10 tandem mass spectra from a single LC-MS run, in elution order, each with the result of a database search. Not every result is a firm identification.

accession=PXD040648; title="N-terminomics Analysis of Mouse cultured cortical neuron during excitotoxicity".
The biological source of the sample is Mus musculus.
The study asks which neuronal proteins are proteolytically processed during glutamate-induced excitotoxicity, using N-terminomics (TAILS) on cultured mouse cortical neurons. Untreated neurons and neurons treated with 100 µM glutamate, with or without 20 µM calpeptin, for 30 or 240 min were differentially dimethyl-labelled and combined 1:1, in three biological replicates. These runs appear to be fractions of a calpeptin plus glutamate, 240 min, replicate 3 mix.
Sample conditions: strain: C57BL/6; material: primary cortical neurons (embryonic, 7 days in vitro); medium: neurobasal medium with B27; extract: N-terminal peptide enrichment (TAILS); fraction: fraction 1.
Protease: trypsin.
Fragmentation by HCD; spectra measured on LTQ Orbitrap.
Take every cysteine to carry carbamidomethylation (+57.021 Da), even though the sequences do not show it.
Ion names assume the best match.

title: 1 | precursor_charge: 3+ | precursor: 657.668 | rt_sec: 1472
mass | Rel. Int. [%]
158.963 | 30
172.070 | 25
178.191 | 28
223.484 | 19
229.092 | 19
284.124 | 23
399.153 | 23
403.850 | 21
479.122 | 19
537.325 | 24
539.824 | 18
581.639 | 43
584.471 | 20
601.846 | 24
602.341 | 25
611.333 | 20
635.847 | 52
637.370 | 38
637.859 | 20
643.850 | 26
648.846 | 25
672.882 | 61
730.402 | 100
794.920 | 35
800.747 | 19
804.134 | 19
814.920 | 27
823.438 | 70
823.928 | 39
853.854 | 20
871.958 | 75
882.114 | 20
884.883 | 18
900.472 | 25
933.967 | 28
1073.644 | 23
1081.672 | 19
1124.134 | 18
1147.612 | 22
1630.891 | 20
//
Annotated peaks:
1073.644,y10
537.325,y10^2+
601.846,y11^2+ +E
637.370,y12^2+ +A
672.882,y13^2+ +A
730.402,y14^2+ +D
794.920,y15^2+ +E
823.438,y16^2+ +G
871.958,y17^2+ +P
581.639,y17^3+
900.472,y18^2+ +G
172.070,b2 +NG
229.092,b3 +G
814.920,y16-NH3^2+
284.124,internal PGE
399.153,internal PGED
Sequences that fit:
1. NGGPGEDAAEGQTK[Dimethyl]TAAGK[Dimethyl]R, probability 35%

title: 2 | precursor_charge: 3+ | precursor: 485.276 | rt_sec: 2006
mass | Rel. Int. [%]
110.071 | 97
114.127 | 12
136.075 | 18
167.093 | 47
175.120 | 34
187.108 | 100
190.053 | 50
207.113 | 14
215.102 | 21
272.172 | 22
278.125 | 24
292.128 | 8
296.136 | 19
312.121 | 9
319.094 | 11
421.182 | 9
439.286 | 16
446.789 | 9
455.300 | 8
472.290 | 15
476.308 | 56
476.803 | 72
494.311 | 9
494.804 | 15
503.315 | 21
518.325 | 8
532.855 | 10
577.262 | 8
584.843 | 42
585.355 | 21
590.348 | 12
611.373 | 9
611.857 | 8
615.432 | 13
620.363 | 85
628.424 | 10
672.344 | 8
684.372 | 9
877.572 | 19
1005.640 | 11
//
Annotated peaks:
175.120,y1 +R
615.432,y5
877.572,y7 +YV
439.286,y7^2+
1005.640,y8 +Q
503.315,y8^2+
584.843,y9^2+ +Y
620.363,y10^2+ +A
215.102,b2 +DV
577.262,b5 +AYQ
494.804,y8-NH3^2+
611.857,y10-NH3^2+
187.108,a2
292.128,internal YQ
136.075,imm Y
Sequences that fit:
1. DVAYQYVK[Dimethyl]K[Dimethyl]GAR, probability 85%
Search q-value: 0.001 | Order taken from the database: D1-V2, Y6-V7, K8-A11

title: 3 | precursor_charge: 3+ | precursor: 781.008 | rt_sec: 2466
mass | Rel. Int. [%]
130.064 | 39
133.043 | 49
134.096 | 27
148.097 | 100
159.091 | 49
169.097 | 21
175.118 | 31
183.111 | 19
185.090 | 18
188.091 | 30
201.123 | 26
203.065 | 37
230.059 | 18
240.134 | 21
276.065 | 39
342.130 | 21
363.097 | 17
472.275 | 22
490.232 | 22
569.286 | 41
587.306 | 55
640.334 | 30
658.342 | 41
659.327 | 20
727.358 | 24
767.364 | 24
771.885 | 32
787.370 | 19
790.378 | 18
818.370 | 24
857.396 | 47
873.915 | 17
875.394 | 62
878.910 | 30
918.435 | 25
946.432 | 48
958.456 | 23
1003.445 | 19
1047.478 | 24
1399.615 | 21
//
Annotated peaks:
472.275,b4
587.306,b5 +D
658.342,b6 +A
818.370,b7 +C
875.394,b8 +G
946.432,b9 +A
1047.478,b10 +T
203.065,y2-H2O
363.097,y3-H2O
569.286,b5-H2O
640.334,b6-H2O
1399.615,b14-H2O
878.910,b18-H2O^2+
201.123,a2
790.378,a7
918.435,a9
276.065,internal CD
133.043,imm C(cam)
159.091,imm W
Sequences that fit:
1. EVSK[Dimethyl]DACGATGPTDK[Dimethyl]GGSWCDS, probability 35%

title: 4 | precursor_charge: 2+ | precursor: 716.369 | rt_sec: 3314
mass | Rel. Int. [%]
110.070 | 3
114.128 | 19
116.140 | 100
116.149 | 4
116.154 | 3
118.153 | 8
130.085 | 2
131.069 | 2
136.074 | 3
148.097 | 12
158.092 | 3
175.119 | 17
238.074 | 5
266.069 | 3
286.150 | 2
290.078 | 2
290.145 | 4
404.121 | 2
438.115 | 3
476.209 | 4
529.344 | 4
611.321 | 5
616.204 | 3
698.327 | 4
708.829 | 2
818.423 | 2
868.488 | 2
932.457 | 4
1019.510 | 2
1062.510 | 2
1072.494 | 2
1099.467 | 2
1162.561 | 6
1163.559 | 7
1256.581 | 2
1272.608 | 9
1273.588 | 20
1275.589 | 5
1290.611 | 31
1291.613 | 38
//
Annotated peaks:
175.119,y1 +R
529.344,y4 +LLQ
818.423,y6 +CE
932.457,y7 +N
1162.561,y9 +TE
1290.611,y10 +Q
158.092,y1-NH3
286.150,y2-NH3
1272.608,y10-H2O
1273.588,y10-NH3
114.128,a1
404.121,internal ENC
1163.559,y9 13C
1291.613,y10 13C
Sequences that fit:
1. [Dimethyl]-LQTENCELLQR, probability 90%
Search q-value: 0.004 | Order taken from the database: T3-E4, C6-E7, L8-Q10

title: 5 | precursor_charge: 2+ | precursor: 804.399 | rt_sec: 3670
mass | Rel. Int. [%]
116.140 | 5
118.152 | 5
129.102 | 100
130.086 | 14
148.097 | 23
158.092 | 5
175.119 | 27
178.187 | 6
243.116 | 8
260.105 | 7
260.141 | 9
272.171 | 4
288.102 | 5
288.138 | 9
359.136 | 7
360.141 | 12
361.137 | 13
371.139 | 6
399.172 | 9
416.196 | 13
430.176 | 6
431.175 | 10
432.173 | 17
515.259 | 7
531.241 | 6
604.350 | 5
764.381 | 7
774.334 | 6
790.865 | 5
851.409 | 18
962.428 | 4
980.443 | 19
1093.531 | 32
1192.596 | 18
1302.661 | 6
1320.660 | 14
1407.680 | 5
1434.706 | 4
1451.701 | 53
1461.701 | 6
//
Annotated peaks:
175.119,y1 +R
604.350,y6
764.381,y7 +C
851.409,y8 +S
980.443,y9 +E
1093.531,y10 +L
1192.596,y11 +V
1320.660,y12 +Q
1451.701,y13 +M
288.138,b2 +[Dimethyl]-QM
416.196,b3 +Q
515.259,b4 +V
158.092,y1-NH3
962.428,y9-H2O
1302.661,y12-H2O
399.172,b3-NH3
129.102,a1
260.141,a2
260.105,internal MQ
Sequences that fit:
1. [Dimethyl]-QMQVLESCTATVGR, probability 90%
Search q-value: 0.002 | Order taken from the database: T9-G13

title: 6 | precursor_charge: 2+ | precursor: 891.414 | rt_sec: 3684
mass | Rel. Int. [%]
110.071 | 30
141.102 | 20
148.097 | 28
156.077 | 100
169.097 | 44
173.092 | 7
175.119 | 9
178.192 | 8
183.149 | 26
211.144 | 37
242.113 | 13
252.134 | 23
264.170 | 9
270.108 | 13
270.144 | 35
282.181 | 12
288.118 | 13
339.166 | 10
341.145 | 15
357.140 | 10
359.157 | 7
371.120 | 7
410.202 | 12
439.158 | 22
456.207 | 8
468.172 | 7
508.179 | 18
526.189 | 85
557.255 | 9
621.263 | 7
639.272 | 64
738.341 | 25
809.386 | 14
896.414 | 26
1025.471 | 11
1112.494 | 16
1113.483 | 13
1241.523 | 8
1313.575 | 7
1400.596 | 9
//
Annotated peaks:
156.077,y1 +H
439.158,y4 +N[Ammonia-loss]GE
526.189,y5 +S
639.272,y6 +I
738.341,y7 +V
809.386,y8 +A
896.414,y9 +S
1112.494,y11 +SE
1241.523,y12 +E
621.263,y12^2+
211.144,b2 +LP
282.181,b3 +A
508.179,y5-H2O
264.170,b3-H2O
183.149,a2
141.102,internal PA-CO
169.097,internal PA
173.092,internal AT
252.134,internal PAT-H2O
270.108,internal SAE-H2O
270.144,internal PAT
288.118,internal SAE
371.120,internal SN[Ammonia-loss]GE
557.255,internal PATSAE
110.071,imm H
Sequences that fit:
1. LPATSAESESAVISN[Ammonia-loss]GEH, probability 70%

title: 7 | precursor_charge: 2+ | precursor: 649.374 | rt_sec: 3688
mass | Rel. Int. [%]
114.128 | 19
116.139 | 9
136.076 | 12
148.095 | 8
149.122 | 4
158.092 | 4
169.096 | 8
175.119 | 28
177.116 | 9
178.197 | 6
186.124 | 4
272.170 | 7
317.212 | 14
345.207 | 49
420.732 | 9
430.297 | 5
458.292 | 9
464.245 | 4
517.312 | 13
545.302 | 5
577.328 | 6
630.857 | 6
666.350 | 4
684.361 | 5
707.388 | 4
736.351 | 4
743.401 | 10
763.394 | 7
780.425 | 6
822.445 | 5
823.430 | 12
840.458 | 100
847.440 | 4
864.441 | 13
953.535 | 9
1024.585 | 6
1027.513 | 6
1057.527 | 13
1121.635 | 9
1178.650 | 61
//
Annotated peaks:
175.119,y1 +R
517.312,y5
743.401,y7 +PE
840.458,y8 +P
420.732,y8^2+
953.535,y9 +L
1024.585,y10 +A
1121.635,y11 +P
1178.650,y12 +G
177.116,b2 +[Dimethyl:2H(4)]-SG
345.207,b4 +PA
458.292,b5 +L
158.092,y1-NH3
822.445,y8-H2O
823.430,y8-NH3
149.122,a2
317.212,a4
430.297,a5
169.096,internal PA
Sequences that fit:
1. [Dimethyl:2H(4)]-SGPALPPEGTLAR, probability 90%
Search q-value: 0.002 | Order taken from the database: P7-E8, G9-A12

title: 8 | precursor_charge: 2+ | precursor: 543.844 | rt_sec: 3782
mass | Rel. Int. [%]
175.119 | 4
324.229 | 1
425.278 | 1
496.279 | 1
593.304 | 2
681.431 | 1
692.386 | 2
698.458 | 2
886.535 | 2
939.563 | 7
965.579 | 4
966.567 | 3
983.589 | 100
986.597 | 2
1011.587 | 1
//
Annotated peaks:
175.119,y1 +R
698.458,y6
886.535,y8 +ST
983.589,y9 +P
681.431,y6-NH3
965.579,y9-H2O
966.567,y9-NH3
324.229,internal PLL
425.278,internal TPLL
496.279,internal PSTPL
Sequences that fit:
1. [Dimethyl:2H(4)]-APSTPLLTVR, probability 40%

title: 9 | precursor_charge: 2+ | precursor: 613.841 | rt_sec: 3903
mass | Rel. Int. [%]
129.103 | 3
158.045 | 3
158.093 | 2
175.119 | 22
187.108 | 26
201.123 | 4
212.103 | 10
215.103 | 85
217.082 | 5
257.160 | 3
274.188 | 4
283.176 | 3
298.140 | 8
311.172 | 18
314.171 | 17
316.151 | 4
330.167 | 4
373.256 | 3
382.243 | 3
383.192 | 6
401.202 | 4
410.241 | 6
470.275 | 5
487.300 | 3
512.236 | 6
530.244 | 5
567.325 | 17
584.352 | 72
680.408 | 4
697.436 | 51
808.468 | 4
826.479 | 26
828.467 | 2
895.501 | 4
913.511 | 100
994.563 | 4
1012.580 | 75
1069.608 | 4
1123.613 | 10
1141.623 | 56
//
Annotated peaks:
175.119,y1 +R
274.188,y2 +V
373.256,y3 +V
487.300,y4 +N
584.352,y5 +P
697.436,y6 +L
826.479,y7 +E
913.511,y8 +S
1012.580,y9 +V
215.103,b2 +AE[Methyl]
314.171,b3 +V
401.202,b4 +S
530.244,b5 +E
158.093,y1-NH3
257.160,y2-NH3
470.275,y4-NH3
567.325,y5-NH3
680.408,y6-NH3
808.468,y7-H2O
895.501,y8-H2O
994.563,y9-H2O
383.192,b4-H2O
512.236,b5-H2O
187.108,a2
212.103,internal PN
217.082,internal SE
298.140,internal VSE-H2O
311.172,internal PNV
316.151,internal VSE
330.167,internal E[Methyl]VS
410.241,internal PNVV
Sequences that fit:
1. AE[Methyl]VSELPNVVR, probability 75%

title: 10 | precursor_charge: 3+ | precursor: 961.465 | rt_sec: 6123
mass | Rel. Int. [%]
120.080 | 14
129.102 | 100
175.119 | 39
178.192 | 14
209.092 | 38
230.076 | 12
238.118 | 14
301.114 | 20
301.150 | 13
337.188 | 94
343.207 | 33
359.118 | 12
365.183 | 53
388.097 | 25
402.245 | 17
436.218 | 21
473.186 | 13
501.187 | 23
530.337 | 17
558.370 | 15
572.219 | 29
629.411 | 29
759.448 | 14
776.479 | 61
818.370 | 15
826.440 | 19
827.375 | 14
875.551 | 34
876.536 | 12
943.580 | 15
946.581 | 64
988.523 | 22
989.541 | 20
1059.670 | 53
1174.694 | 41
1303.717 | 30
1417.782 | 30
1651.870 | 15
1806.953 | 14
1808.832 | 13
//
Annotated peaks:
175.119,y1 +R
402.245,y3 +QV
558.370,y4 +K[Dimethyl]
629.411,y5 +A
776.479,y6 +F
875.551,y7 +V
946.581,y8 +A
1059.670,y9 +I
530.337,y9^2+
1174.694,y10 +D
1303.717,y11 +E
1417.782,y12 +N
1651.870,y14 +SF
826.440,y14^2+
759.448,y6-NH3
209.092,b2-H2O
365.183,b4-H2O
436.218,b5-H2O
230.076,internal GGD
301.114,internal AGGD
359.118,internal NED
120.080,imm F
Sequences that fit:
1. EPGVAGGDVCSSDSFNEDIAVFAK[Dimethyl]QVR, probability 40%